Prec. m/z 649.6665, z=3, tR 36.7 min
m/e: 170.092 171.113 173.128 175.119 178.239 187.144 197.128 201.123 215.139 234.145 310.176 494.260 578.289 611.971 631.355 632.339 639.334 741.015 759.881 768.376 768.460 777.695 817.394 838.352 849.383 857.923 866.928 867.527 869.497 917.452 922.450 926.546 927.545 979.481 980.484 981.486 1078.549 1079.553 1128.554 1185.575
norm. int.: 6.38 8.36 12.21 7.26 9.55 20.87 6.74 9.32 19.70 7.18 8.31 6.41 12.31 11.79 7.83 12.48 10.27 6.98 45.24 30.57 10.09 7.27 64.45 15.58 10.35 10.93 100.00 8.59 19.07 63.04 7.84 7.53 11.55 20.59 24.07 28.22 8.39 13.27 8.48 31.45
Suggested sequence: LTVDGLEKERDFYFSK (prob. 90%)
Formula: C89H135N21O28 | Calculated monoisotopic mass: 1945.9785 Da | Error: -0.4 ppm | Share of listed intensity explained: 54% | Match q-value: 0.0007 | Organism: Homo sapiens | Observed mass: 1945.978 Da
Peak annotations:
866.928  y14++
817.394  y13++
917.452  y15++
759.881  y12++
187.144  a2
215.139  b2
578.289  y14+++
173.128  internal TV-CO
611.971  y15+++
857.923  y14-H2O++
201.123  internal TV
171.113  internal GL
234.145  y2
197.128  b2-H2O

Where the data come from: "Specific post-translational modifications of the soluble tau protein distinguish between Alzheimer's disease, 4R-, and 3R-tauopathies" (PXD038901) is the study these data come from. This sample is of Homo sapiens origin. Experimental condition: material: post mortem brain cortex. The sample was digested using trypsin. Recorded with HCD fragmentation (instrument: Orbitrap Fusion Lumos).